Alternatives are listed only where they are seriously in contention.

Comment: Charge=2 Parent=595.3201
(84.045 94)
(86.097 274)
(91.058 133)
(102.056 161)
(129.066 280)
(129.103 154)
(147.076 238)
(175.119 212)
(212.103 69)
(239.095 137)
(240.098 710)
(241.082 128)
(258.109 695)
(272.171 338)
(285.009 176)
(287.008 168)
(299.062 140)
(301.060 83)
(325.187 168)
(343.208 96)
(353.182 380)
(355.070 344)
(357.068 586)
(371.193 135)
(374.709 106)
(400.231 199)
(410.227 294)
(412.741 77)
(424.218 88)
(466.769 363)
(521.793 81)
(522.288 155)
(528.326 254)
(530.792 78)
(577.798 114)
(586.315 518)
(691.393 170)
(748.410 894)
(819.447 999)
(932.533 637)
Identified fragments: y1+ = 175.119; y2+ = 272.171; y3+ = 400.231; y4+ = 528.326; y5+ = 691.393; y6+ = 748.410; y6++ = 374.709; y7+ = 819.447; y7++ = 410.227; y8+ = 932.533; y8++ = 466.769; b2+ = 258.109; b3+ = 371.193; y9-NH3++ = 522.288; b2-H2O+ = 240.098; b2-NH3+ = 241.082; b3-H2O+ = 353.182; b4-H2O+ = 424.218; a1+ = 102.056; p-H2O++ = 586.315; int(AG) = 129.066; imm. E-H2O = 84.045; imm. L/I = 86.097
Leading candidate: EQLAGYKQPR - 99%
Modified residues: none | Chemical formula: C52H84N16O16 | Calculated monoisotopic mass: 1188.6251 Da | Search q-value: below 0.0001 | Source protein: Acyl-CoA synthetase (Long-chain-fatty-acid--CoA ligase) (FRAAL3400, Q0RKB4) | Protein positions: 478-487 | Protein's organism: Frankia alni | Observed mass: 1188.626 Da

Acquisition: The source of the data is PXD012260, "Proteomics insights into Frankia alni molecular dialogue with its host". The sample is from Frankia alni ACN14a. Sample details: strain: ACN14a. Enzyme used for proteolysis: trypsin. Acquisition was done on Q Exactive.